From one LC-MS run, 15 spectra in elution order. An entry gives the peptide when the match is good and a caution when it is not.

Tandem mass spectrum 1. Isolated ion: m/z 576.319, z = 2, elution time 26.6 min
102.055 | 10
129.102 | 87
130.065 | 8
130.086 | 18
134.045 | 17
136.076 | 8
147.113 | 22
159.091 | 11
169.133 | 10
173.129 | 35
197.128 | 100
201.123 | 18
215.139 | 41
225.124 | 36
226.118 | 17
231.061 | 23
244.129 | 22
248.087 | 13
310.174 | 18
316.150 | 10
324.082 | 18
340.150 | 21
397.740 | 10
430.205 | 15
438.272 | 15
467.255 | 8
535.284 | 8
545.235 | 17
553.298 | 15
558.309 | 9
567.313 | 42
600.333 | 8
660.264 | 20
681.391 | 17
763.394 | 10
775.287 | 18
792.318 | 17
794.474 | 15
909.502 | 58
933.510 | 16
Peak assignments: 147.113 y1 +K; 310.174 y2 +Y; 438.272 y3 +K; 553.298 y4 +D; 681.391 y5 +K; 794.474 y6 +L; 397.740 y6^2; 909.502 y7 +D; 129.102 y1-18; 130.086 y1-17; 535.284 y4-18; 225.124 b2-18; 340.150 b3-18; 102.055 a1; 215.139 a2; 567.313 parent-18^2; 244.129 KD internal; 136.076 Y immonium
Top hit: [+42.0106]-SIDLKDKYK
Confidence in the match: 0.90
Alternatives: none close
Elemental formula: C52H86N12O17; Calculated mass: 1150.6234 Da; Matched intensity: 53%; Bonds covered: 7 of 8; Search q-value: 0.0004; Taxon: Homo sapiens

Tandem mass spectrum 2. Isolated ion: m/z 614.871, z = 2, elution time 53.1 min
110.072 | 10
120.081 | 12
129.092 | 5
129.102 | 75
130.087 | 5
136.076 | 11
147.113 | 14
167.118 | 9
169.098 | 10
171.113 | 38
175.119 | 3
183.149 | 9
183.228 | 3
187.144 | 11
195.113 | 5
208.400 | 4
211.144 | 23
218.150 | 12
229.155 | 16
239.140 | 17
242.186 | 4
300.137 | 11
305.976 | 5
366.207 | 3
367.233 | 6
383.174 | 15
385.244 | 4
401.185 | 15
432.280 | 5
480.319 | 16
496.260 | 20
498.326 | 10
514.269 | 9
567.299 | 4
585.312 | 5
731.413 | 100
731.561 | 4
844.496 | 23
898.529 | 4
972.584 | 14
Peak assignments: 147.113 y1 +K; 218.150 y2 +A; 432.280 y4 +TI; 731.413 y7 +PAM; 366.207 y7^2; 844.496 y8 +I; 972.584 y9 +K; 385.244 b3 +[+42.0106]-TLK; 498.326 b4 +I; 129.102 y1-18; 130.087 y1-17; 239.140 b2-18; 367.233 b3-18; 480.319 b4-18; 229.155 a2; 169.098 PA internal; 183.149 IP-28 internal; 211.144 IP internal; 242.186 LK internal; 300.137 PAM internal; 401.185 PAMT internal; 514.269 PAMTI internal
Top hit: [+42.0106]-TLKIPAMTIAK
Confidence in the match: 0.90
Alternatives: none close
Elemental formula: C56H101N13O15S; Calculated mass: 1227.7261 Da; Matched intensity: 70%; Bonds covered: 6 of 10; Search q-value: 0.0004; Taxon: Homo sapiens

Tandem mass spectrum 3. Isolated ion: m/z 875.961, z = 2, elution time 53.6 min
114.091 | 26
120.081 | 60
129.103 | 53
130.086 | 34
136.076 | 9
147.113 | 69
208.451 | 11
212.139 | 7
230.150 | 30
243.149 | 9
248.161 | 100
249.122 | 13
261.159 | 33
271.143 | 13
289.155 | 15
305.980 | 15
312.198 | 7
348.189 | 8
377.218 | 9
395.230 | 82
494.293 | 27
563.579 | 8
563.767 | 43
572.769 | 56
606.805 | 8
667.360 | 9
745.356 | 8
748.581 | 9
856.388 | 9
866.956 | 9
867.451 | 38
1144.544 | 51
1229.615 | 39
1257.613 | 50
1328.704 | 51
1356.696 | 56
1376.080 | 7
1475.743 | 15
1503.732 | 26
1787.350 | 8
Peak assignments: 147.113 y1 +K; 248.161 y2 +T; 395.230 y3 +F; 494.293 y4 +V; 667.360 y12^2; 289.155 b2 +[+42.0106]-VF; 745.356 b6; 1144.544 b10; 572.769 b10^2; 1257.613 b11 +I; 1356.696 b12 +V; 1503.732 b13 +F; 129.103 y1-18; 130.086 y1-17; 230.150 y2-18; 377.218 y3-18; 271.143 b2-18; 563.767 b10-18^2; 114.091 a1; 261.159 a2; 866.956 parent-18^2; 867.451 parent-17^2; 249.122 FT internal; 348.189 VFT internal; 120.081 F immonium
Top hit: [+42.0106]-VFEGNRPTNSIVFTK
Confidence in the match: 0.85
Alternatives: none close
Elemental formula: C79H123N21O24; Calculated mass: 1749.9050 Da; Matched intensity: 81%; Bonds covered: 8 of 14; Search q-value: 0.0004; Taxon: Homo sapiens

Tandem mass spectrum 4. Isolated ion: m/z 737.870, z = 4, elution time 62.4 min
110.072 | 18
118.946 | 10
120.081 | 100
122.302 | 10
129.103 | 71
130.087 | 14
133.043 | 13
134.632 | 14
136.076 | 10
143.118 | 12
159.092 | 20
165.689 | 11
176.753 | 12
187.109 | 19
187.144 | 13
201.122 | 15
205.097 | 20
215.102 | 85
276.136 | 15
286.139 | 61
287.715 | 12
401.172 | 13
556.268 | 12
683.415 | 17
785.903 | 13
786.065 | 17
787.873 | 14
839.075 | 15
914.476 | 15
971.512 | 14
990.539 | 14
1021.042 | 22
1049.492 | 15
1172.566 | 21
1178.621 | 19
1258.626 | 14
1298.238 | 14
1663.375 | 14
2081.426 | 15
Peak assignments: 1172.566 y11; 785.903 y14^2 +WIV; 914.476 y16^2 +EK; 971.512 y17^2 +N; 1021.042 y18^2 +V; 839.075 y23^3; 215.102 b2 +VD; 286.139 b3 +A; 129.103 y1-18; 130.087 y1-17; 187.109 a2; 201.122 SI internal; 110.072 H immonium; 120.081 F immonium; 133.043 C(cam) immonium; 159.092 W immonium
Top hit: VDAFC[+57.0215]GGSIVNEKWIVTAAHC[+57.0215]VETGVK at M+1
Confidence in the match: 0.90
Alternatives: none close
Elemental formula: C129H203N35O40S2; Calculated mass: 2946.4368 Da; Matched intensity: 62%; Bonds covered: 8 of 26; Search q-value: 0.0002; Taxon: Homo sapiens

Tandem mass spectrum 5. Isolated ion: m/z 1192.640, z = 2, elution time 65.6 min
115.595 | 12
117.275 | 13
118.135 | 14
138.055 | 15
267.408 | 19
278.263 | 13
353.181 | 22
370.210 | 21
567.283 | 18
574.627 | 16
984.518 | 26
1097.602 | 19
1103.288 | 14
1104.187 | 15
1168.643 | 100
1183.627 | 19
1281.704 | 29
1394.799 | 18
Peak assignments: 984.518 y8; 1097.602 y9 +L; 1168.643 y10 +A; 1281.704 y11 +I; 1394.799 y12 +L; 370.210 b3 +QLQ; 353.181 b3-17; 567.283 b5-17; 1183.627 parent-18^2
Top hit: QLQVDQDYLIALSLQQQQPR
Confidence in the match: 0.90
Alternatives: none close
Elemental formula: C104H170N30O34; Calculated mass: 2383.2496 Da; Matched intensity: 67%; Bonds covered: 6 of 19; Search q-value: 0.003; Taxon: Homo sapiens; Termini: one end was not made by the enzyme

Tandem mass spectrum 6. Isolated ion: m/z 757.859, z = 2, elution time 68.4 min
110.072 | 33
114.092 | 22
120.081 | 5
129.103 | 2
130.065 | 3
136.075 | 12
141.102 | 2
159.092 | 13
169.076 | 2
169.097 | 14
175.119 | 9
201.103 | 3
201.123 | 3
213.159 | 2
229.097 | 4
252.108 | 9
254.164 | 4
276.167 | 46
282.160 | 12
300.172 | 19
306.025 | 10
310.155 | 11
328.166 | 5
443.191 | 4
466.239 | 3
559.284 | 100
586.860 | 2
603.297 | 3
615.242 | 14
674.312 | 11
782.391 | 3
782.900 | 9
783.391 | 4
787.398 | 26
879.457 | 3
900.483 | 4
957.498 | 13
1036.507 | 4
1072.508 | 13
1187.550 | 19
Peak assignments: 175.119 y1 +R; 276.167 y2 +T; 559.284 y5 +PAD; 674.312 y6 +D; 787.398 y7 +I; 900.483 y8 +I; 957.498 y9 +G; 1187.550 y11 +DD; 328.166 b2 +[+42.0106]-VW; 443.191 b3 +D; 615.242 b5 +DG; 310.155 b2-18; 114.092 a1; 300.172 a2; 141.102 PA-28 internal; 169.097 PA internal; 159.092 W immonium
Top hit: [+42.0106]-VWDDGIIDPADTR
Confidence in the match: 0.85
Alternatives: none close
Elemental formula: C66H99N17O24; Calculated mass: 1513.7049 Da; Matched intensity: 69%; Bonds covered: 9 of 12; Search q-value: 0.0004; Taxon: Homo sapiens

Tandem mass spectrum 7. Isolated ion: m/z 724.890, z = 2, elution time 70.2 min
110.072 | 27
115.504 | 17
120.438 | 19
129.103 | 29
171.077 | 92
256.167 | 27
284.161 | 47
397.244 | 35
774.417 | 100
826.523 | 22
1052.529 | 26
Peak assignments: 774.417 y7; 1052.529 y9 +FM; 171.077 b2 +[+42.0106]-AG; 284.161 b3 +L; 397.244 b4 +I; 129.103 y1-18; 256.167 a3
Top hit: [+42.0106]-AGLIFMPGTIQMK
Confidence in the match: 0.40
Alternatives: none close

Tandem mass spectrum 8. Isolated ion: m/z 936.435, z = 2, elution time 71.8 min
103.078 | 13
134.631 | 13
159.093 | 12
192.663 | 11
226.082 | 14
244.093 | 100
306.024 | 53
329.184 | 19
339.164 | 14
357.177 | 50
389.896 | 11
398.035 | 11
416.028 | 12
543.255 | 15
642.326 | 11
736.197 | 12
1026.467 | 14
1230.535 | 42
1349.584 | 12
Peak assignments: 1230.535 y11; 244.093 b2 +[+42.0106]-SN; 357.177 b3 +I; 543.255 b4 +W; 642.326 b5 +V; 226.082 b2-18; 339.164 b3-18; 329.184 a3; 159.093 W immonium
Top hit: [+42.0106]-SNIWVAGDAAC[+57.0215]FYDIK
Confidence in the match: 0.40
Alternatives: none close

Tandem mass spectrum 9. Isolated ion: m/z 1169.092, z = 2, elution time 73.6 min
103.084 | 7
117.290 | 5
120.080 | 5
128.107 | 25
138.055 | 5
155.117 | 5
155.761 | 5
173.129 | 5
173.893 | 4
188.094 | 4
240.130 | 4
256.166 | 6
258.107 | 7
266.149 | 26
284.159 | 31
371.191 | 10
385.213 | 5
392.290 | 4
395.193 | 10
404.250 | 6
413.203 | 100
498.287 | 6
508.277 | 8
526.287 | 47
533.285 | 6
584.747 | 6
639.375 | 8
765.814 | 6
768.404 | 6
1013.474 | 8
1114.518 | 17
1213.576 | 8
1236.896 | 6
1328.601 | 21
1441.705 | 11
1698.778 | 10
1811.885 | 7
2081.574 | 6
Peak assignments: 404.250 y3 +KEK; 533.285 y4 +E; 1013.474 y8; 1114.518 y9 +T; 1213.576 y10 +V; 1328.601 y11 +D; 1441.705 y12 +L; 1698.778 y14 +EQ; 1811.885 y15 +I; 284.159 b2 +[+42.0106]-IQ; 413.203 b3 +E; 526.287 b4 +I; 639.375 b5 +I; 768.404 b6 +E; 266.149 b2-18; 395.193 b3-18; 508.277 b4-18; 128.107 a1; 256.166 a2; 385.213 a3; 498.287 a4; 258.107 QE internal; 371.191 QEI internal
Top hit: [+42.0106]-IQEIIEQLDVTTSEYEKEK
Confidence in the match: 0.90
Alternatives: none close
Elemental formula: C102H165N23O39; Calculated mass: 2336.1635 Da; Matched intensity: 84%; Bonds covered: 12 of 18; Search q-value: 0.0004; Taxon: Homo sapiens

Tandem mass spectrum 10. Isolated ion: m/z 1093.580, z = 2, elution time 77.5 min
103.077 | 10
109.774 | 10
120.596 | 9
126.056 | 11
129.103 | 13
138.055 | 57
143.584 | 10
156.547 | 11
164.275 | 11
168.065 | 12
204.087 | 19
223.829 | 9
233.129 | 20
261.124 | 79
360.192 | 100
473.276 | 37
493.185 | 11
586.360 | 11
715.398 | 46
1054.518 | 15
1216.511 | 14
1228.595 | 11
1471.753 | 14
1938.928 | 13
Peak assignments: 715.398 y6; 1054.518 y9 +SHD; 261.124 b2 +[+42.0106]-AF; 360.192 b3 +V; 473.276 b4 +I; 586.360 b5 +L; 1471.753 b13; 129.103 y1-18; 233.129 a2
Top hit: [+42.0106]-AFVILASQFLSHDPEQLTK
Confidence in the match: 0.35
Alternatives: none close

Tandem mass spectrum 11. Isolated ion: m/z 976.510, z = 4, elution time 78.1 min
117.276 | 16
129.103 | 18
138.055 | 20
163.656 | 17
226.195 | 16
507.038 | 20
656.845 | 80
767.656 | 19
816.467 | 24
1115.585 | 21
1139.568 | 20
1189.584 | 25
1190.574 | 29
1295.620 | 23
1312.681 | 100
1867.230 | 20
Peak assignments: 816.467 y7; 1312.681 y12; 656.845 y12^2; 1189.584 b21^2
Top hit: SSAGLDKVIVLWTANTERFC[+57.0215]EVIPGLNDTAENLLR at M+1
Confidence in the match: 0.55
Alternatives: none close

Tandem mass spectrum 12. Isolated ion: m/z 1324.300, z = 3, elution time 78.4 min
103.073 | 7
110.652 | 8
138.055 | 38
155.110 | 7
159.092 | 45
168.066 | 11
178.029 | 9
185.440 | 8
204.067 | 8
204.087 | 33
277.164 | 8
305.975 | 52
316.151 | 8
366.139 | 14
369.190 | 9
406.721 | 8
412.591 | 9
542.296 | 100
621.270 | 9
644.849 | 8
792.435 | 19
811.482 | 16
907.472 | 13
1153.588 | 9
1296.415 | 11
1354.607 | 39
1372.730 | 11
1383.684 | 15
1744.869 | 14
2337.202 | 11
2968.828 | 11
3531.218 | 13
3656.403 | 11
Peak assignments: 542.296 y6; 792.435 y8 +LH; 907.472 y9 +D; 1153.588 y11 +FV; 1383.684 y13 +TE; 1744.869 y16 +FDV; 621.270 b12^2; 1354.607 b13 +I; 316.151 EVS internal; 159.092 W immonium
Top hit: EEVSSHTSPETGIWVTLGSEVFDVTEFVDLHPGGPSK at M+1
Confidence in the match: 0.60
Alternatives: none close

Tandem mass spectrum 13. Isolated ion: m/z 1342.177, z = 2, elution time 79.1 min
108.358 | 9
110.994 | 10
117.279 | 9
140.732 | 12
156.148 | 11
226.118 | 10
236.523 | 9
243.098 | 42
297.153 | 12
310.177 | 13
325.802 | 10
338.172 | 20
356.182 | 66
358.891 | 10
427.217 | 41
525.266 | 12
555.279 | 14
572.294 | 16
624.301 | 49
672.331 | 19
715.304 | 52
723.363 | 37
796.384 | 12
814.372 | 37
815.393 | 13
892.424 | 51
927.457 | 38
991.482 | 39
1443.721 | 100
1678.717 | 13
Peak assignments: 310.177 y2 +YK; 525.266 y4 +NT; 672.331 y5 +F; 892.424 y7 +GY; 991.482 y8 +V; 1443.721 y12; 243.098 b2 +[+42.0106]-EA; 356.182 b3 +L; 427.217 b4 +A; 555.279 b5 +Q; 715.304 b6 +C[+57.0215]; 814.372 b7 +V; 927.457 b8 +L; 338.172 b3-18; 226.118 PQ internal
Top hit: [+42.0106]-EALAQC[+57.0215]VLAEIPQQVVGYFNTYK
Confidence in the match: 0.90
Alternatives: none close
Elemental formula: C122H187N29O37S; Calculated mass: 2682.3363 Da; Matched intensity: 70%; Bonds covered: 13 of 22; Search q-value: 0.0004; Taxon: Homo sapiens

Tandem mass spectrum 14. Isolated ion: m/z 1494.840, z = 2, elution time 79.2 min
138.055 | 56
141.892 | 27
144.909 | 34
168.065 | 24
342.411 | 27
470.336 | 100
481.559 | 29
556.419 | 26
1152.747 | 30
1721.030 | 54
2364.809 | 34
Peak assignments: 470.336 y4; 1152.747 y10; 1721.030 y16
Top hit: ALVGTFM[+15.9949]SALEMPGISLTLLLVDEPLLK at M+1
Confidence in the match: 0.30
Alternatives: ALVGTFMSALEM[+15.9949]PGISLTLLLVDEPLLK at M+1 - 0.30

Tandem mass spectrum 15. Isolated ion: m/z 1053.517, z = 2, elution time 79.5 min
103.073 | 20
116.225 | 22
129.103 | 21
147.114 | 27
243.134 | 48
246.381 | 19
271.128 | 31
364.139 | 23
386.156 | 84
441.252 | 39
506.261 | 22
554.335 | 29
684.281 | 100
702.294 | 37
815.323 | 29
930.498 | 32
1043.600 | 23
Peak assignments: 147.114 y1 +K; 441.252 y3 +FF; 554.335 y4 +I; 930.498 y7 +VNY; 1043.600 y8 +L; 271.128 b2 +[+42.0106]-DL; 386.156 b3 +D; 702.294 b6 +SQT; 129.103 y1-18; 684.281 b6-18; 815.323 b7-18; 243.134 a2; 364.139 TMM internal
Top hit: [+42.0106]-DLDSQTMMVLVNYIFFK
Confidence in the match: 0.90
Alternatives: none close
Elemental formula: C97H148N20O28S2; Calculated mass: 2105.0213 Da; Matched intensity: 86%; Bonds covered: 8 of 16; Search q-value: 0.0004; Taxon: Homo sapiens

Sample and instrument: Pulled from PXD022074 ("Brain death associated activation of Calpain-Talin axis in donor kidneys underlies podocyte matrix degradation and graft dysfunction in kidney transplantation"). Sample origin: Homo sapiens. Sample details: run type: fraction series; material: kidney cortex biopsy, pooled; fraction: gel slice 12. Digest: trypsin. What were the spectra measured on? Q Exactive HF.